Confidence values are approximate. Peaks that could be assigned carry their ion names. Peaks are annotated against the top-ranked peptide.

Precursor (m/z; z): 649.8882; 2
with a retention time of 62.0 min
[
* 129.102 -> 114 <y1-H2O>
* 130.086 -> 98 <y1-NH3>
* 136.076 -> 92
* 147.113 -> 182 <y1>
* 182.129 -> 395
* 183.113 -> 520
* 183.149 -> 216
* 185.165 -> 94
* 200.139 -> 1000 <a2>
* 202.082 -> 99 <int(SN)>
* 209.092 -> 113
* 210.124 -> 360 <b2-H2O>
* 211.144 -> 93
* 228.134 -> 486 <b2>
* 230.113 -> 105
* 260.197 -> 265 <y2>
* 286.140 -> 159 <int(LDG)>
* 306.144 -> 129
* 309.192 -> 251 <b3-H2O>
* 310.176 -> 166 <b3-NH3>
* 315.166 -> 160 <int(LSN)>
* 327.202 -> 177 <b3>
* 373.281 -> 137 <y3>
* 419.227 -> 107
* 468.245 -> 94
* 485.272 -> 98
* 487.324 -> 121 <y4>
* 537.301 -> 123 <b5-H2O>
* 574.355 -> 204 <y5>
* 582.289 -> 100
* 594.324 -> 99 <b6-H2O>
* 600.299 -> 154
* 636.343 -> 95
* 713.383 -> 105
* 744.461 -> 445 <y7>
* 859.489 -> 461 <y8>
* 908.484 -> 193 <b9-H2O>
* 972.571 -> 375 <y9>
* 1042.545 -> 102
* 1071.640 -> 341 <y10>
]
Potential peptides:
1. QVVLDGLSNILK (99%)
Mods: none | Calculated monoisotopic mass: 1297.7606 Da | Error: +1.0 ppm | Backbone bonds with an ion: 9 of 11 | Source protein: Importin subunit alpha-3 (KPNA4, O00629) | Position in protein: 429-440 | Organism: Homo sapiens | Measured neutral mass: 1297.762 Da | Order not fixed by the main ion series: Q1-V2, G6-L7

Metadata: Origin (species): Homo sapiens. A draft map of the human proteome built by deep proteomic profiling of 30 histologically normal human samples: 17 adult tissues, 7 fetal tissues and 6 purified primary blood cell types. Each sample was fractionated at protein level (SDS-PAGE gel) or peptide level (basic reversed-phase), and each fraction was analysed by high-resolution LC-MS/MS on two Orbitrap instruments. Experimental condition: clinical group: histologically normal; time: adult; material: monocytes; extract: basic reversed-phase peptide fractionation; method: basic reversed-phase fractionation, LTQ Orbitrap Elite; fraction: 03. Ion dissociation was performed by HCD.